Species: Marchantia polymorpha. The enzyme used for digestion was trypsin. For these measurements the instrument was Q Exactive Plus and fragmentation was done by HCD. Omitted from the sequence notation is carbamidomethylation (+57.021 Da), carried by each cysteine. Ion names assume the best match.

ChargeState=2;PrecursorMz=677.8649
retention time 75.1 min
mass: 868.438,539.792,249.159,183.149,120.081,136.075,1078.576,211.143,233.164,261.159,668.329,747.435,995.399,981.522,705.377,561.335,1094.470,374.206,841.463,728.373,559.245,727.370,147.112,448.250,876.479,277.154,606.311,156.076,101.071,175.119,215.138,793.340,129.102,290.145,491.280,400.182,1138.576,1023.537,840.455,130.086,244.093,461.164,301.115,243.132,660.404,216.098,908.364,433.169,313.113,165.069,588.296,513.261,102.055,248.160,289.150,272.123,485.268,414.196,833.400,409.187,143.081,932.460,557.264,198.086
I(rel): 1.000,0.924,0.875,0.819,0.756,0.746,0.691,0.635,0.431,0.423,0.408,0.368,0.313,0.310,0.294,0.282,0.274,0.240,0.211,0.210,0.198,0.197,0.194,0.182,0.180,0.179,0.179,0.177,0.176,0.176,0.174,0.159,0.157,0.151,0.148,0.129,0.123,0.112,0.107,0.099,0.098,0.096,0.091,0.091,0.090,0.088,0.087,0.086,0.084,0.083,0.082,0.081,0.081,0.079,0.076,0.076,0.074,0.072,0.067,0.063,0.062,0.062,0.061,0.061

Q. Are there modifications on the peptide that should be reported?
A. No, none to report.

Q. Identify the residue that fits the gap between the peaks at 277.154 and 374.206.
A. Gap: 97.052 | Match: proline (P) | Residue mass: 97.053

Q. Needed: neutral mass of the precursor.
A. That works out to 1353.715 Da: (m/z − 1.00728) × 2.

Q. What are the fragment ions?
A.
y(1)-H2O	129.102
y(1)-NH3	130.086
Y immonium	136.075
y(1)	147.112
a(2)	249.159
b(2)	277.154
b(3)	374.206
y(5)	491.280
y(10)++	539.792
y(6)-H2O	588.296
y(6)	606.311
y(7)	705.377
y(8)	868.438
y(9)	981.522
y(10)	1078.576

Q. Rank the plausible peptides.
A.
1. YIPLYVDSSAVK, confident

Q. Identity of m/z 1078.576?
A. At m/z 1078.576: y(10), corresponding to the last 10 residues (PLYVDSSAVK), charge 1+.

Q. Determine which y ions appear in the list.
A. y1, y5, y6, y7, y8, y9 and y10.